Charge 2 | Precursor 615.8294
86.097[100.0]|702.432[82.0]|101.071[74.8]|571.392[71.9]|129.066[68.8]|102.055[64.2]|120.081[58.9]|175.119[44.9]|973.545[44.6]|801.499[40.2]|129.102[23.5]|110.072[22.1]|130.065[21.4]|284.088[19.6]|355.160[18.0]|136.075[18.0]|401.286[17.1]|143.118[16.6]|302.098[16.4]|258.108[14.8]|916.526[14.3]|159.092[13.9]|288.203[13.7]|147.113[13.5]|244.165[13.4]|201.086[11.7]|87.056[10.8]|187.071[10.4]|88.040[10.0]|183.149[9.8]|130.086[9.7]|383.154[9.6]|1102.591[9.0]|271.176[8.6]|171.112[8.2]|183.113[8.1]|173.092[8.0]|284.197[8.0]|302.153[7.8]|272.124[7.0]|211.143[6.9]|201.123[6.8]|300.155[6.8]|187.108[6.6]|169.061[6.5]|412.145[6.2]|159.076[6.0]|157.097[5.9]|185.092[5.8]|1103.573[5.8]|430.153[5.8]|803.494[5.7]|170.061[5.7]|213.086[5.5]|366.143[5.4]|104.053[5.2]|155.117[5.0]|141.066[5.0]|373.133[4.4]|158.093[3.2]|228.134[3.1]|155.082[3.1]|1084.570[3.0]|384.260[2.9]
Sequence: GAEGDVMGLLLR [high]
Mods: none
Mass error: +0.4 ppm
Matched intensity: 71%
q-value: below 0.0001
Neutral mass: 1229.644 Da
Peak assignments: 86.097 -> Imm-L/I | 88.040 -> Imm-D | 101.071 -> a2 | 102.055 -> Imm-E | 104.053 -> Imm-M | 129.066 -> b2 | 143.118 -> internal GL-CO | 158.093 -> y1-NH3 | 159.076 -> internal EG-CO | 169.061 -> internal EG-H2O | 171.112 -> internal GL | 173.092 -> internal AE-CO | 175.119 -> y1 | 187.071 -> internal EG | 201.086 -> internal AE | 258.108 -> b3 | 271.176 -> y2-NH3 | 272.124 -> internal GDV | 284.088 -> internal EGD-H2O | 284.197 -> internal GLL | 288.203 -> y2 | 302.098 -> internal EGD | 302.153 -> internal MGL | 373.133 -> internal AEGD | 384.260 -> y3-NH3 | 401.286 -> y3 | 412.145 -> b5-H2O | 430.153 -> b5 | 571.392 -> y5 | 702.432 -> y6 | 801.499 -> y7 | 916.526 -> y8 | 973.545 -> y9 | 1084.570 -> y10-H2O | 1102.591 -> y10

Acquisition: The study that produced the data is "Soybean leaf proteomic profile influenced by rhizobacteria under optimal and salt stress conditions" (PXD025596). The biological source of the sample is Glycine max. The sample: material: leaf; setting: growth chamber, vermiculite; time: 28 days after planting. The digesting enzyme was trypsin. Data acquired on Q Exactive HF.